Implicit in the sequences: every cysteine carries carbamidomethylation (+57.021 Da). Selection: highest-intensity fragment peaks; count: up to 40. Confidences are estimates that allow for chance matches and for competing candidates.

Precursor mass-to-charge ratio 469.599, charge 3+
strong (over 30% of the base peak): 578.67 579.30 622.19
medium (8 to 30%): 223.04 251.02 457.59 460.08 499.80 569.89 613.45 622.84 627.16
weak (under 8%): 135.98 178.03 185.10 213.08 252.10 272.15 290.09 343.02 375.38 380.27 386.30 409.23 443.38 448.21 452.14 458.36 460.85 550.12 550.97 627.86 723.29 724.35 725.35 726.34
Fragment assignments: {"y7++": 443.38, "y8++ +L": 499.80, "y10++ +GT": 578.67, "y11++ +S": 622.19, "b2+ +YS": 251.02, "b4+ +GT": 409.23, "y10-H2O++": 569.89, "a2+": 223.04}
Plausible peptides:
1. YSGTLNLDR(+6.02)VTR(+6.02) - 0.99
PTMs: a heavy SILAC label on R9 and a heavy SILAC label on R12
Chemical formula: C47[13C]12H99N19O20
Share of listed intensity explained: 53%
Bond coverage: 4 of 11
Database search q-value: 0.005
Protein match: Fatty acid synthase (FASN, P49327)
Protein positions: 1996-2007
Observed mass: 1405.775 Da
Order not fixed by the main ion series: G3-T4, N6-R12

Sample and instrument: Sample: Homo sapiens. The protease here was trypsin. Instrument used: LTQ Orbitrap Velos. Expect fragment mass errors of up to 0.5 m/z.